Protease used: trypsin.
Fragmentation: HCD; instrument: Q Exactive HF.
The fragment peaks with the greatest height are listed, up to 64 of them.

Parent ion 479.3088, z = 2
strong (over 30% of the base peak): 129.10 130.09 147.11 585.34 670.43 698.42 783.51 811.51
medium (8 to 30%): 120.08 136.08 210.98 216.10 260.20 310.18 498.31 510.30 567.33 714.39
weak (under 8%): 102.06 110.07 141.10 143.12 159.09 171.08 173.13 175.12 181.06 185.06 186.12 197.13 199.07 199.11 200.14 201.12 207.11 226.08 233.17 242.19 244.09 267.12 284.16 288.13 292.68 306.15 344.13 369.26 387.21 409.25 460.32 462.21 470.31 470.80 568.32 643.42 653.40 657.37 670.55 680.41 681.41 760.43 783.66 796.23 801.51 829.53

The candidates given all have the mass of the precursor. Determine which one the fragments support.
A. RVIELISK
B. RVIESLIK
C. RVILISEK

Option B.

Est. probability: 0.99
Fragment ions:
- imm. E, 102.06
- y1-H2O+, 129.10
- y1-NH3+, 130.09
- y1+, 147.11
- int SL-CO, 173.13
- int SL, 201.12
- y2-H2O+, 242.19
- y2+, 260.20
- b3+, 369.26
- y4+, 460.32
- parent-H2O++, 470.31
- parent-NH3++, 470.80
- b4+, 498.31
- b5-H2O+, 567.33
- b5+, 585.34
- a6+, 670.43
- b6-H2O+, 680.41
- b6+, 698.42
- a7+, 783.51
- y7+, 801.51
- b7+, 811.51